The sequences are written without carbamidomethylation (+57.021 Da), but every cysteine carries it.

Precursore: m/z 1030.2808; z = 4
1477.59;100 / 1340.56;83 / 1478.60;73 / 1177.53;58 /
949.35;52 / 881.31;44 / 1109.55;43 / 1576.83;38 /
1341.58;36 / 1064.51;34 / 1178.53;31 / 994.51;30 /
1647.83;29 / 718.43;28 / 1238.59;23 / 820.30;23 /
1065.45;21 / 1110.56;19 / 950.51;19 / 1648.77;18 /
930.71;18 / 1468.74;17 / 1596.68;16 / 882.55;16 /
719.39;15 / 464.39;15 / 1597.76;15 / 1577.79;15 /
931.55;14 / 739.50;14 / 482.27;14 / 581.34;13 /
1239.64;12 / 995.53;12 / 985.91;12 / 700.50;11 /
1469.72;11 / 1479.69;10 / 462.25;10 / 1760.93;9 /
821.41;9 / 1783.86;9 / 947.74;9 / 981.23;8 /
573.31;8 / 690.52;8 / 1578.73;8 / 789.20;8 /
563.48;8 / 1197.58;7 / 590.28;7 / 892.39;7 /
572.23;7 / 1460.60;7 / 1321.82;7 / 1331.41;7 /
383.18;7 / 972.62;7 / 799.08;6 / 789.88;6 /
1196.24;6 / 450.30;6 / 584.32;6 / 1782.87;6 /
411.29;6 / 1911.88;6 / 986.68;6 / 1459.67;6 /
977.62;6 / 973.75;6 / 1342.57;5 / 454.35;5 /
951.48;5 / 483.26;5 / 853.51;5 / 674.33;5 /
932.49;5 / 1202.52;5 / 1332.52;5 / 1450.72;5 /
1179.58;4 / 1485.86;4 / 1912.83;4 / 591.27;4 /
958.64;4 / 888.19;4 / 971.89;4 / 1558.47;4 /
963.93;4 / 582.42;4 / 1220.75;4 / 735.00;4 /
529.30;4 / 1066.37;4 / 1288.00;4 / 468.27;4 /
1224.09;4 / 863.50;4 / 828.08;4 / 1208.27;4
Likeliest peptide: unidentified
Precursor neutral mass: 4117.094 Da

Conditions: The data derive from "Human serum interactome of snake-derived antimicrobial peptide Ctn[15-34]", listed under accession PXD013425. The biological material was derived from Homo sapiens. The digestion used trypsin. MS instrument: LTQ Orbitrap Velos | fragmentation: CID. The fragment scans are low resolution (about ±0.5 m/z).